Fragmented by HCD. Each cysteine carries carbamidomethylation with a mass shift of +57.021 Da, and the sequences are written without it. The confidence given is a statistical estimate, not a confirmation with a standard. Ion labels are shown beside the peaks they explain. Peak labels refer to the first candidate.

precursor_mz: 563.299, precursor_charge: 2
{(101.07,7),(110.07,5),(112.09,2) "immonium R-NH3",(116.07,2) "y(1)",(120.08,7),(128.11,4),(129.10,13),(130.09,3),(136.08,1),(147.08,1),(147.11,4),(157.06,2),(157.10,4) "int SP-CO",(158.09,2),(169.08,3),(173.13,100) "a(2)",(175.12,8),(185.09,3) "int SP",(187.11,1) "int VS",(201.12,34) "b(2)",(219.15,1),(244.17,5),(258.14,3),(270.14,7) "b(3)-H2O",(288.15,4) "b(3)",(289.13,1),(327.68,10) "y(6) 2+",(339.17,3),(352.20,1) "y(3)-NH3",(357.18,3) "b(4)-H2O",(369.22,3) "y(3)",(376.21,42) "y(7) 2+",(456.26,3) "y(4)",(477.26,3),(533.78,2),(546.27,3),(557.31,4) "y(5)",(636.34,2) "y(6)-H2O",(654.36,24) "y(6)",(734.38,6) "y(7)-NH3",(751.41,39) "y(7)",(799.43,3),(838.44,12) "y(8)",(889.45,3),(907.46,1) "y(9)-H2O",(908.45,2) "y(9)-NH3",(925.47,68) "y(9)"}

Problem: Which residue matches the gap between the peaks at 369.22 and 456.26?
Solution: The peaks are 87.04 apart, matching serine (S) with residue mass 87.03.

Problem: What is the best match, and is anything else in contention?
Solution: TVSSPPTSPRP
Confidence in the match: 99%

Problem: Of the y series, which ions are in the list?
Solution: y1, y3, y4, y5, y6, y7, y8 and y9.